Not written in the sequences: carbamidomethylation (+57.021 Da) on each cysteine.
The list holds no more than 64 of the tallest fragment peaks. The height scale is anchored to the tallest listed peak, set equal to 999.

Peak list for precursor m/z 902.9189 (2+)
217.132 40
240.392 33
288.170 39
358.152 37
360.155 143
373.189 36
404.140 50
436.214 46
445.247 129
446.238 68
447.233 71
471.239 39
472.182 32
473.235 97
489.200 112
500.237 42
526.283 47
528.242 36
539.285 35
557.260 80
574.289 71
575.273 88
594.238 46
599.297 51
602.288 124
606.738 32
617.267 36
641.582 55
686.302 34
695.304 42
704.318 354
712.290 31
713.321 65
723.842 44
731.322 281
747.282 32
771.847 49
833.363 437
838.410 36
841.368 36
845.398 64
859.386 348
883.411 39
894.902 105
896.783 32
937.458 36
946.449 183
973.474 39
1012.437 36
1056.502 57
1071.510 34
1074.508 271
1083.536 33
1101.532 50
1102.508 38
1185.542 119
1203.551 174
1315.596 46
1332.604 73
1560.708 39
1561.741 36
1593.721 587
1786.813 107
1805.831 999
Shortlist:
1. MLDLEEQLEEEEAAR - high, 99%
Modifications: none
Molecular formula: C74H121N19O31S
Precursor mass error: +2.0 ppm
Explained intensity: 51%
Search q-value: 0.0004
Taxon: Mus musculus
Observed mass: 1803.823 Da
Residues the ladder does not order: M1-L2, E12-R15
Assignments:
217.132 40 ?
240.392 33 ?
288.170 39 ?
358.152 37 ?
360.155 143 b3
373.189 36 ?
404.140 50 ?
436.214 46 ?
445.247 129 a4
446.238 68 y4
447.233 71 ?
471.239 39 ?
472.182 32 ?
473.235 97 b4
489.200 112 ?
500.237 42 internal LEEQ
526.283 47 ?
528.242 36 ?
539.285 35 ?
557.260 80 y5-H2O
574.289 71 a5
575.273 88 y5
594.238 46 ?
599.297 51 ?
602.288 124 b5
606.738 32 ?
617.267 36 ?
641.582 55 ?
686.302 34 y6-H2O
695.304 42 ?
704.318 354 y6
712.290 31 ?
713.321 65 b6-H2O
723.842 44 ?
731.322 281 b6
747.282 32 ?
771.847 49 y13-H2O++
833.363 437 y7
838.410 36 ?
841.368 36 b7-H2O
845.398 64 ?
859.386 348 b7
883.411 39 ?
894.902 105 ?
896.783 32 ?
937.458 36 ?
946.449 183 y8
973.474 39 ?
1012.437 36 ?
1056.502 57 y9-H2O
1071.510 34 ?
1074.508 271 y9
1083.536 33 ?
1101.532 50 b9
1102.508 38 ?
1185.542 119 y10-H2O
1203.551 174 y10
1315.596 46 ?
1332.604 73 y11
1560.708 39 y13
1561.741 36 ?
1593.721 587 ?
1786.813 107 ?
1805.831 999 ?

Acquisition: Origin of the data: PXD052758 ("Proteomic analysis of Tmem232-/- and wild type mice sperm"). Sample organism: Mus musculus. Sample conditions: material: sperm from caudal epididymis; time: 8 weeks old; multiplexed genotypes: Tmem232 knockout and wild type. The protease used was trypsin. The measurements were made on timsTOF Pro. Fragment m/z values are singly charged equivalents where a charge could be assigned, and as recorded otherwise.